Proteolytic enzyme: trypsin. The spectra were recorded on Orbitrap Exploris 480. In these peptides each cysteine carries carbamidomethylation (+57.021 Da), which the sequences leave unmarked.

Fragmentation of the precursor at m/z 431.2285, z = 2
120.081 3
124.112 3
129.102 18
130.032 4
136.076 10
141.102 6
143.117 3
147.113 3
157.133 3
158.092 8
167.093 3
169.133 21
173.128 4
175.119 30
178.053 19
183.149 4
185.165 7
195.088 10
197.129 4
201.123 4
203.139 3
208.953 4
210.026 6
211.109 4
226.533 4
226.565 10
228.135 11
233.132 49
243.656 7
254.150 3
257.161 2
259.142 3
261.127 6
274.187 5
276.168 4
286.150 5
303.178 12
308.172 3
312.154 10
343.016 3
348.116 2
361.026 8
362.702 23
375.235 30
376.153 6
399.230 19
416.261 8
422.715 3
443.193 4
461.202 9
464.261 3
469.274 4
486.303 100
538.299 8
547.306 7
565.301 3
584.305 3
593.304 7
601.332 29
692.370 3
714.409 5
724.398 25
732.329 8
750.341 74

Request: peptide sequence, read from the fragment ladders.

At charge 2+, a precursor m/z of 431.2285 gives a neutral mass of 860.442 Da.

For the y series, read from the C-terminus and start from water plus a proton (19.018):
y1 175.119: +156.101 = R
y2 276.168: +101.049 = T
y4 486.303: +210.135 = maybe L/I + P; order not shown
y5 601.332: +115.029 = D
y6 714.409: +113.077 = L/I
From the last y ion up to MH+: 147.04 = M(+15.99)

Starting from a proton (1.007), the b series reads from the N-terminus:
b2 261.127: +260.120 = maybe L/I + M(+15.99), or P + Y; order not shown
b3 376.153: +115.026 = D

Reading, N- to C-terminus: M[+15.9949]LD[gap 210.135]TR (unresolved stretches are given as masses). Any L could be I.

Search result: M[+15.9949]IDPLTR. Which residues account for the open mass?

210.135: PL, 210.137 by calculation
Peptide mass: 860.443 Da (calculated).

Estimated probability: 0.99
Peak labels: {"158.092": "y1-NH3", "175.119": "y1", "197.129": "b2-CH4SO", "233.132": "a2", "243.656": "y4 2+", "259.142": "y2-NH3", "261.127": "b2", "276.168": "y2", "312.154": "b3-CH4SO", "376.153": "b3", "399.230": "prec-CH4SO 2+", "422.715": "prec-NH3 2+", "469.274": "y4-NH3", "486.303": "y4", "584.305": "y5-NH3", "601.332": "y5", "714.409": "y6"}
Likely interfering peptide: GVGHLEVNAIQR/3 at m/z 431.57, with y2 303.178, y3 416.261, b5 464.261, b6 593.304, b7 692.370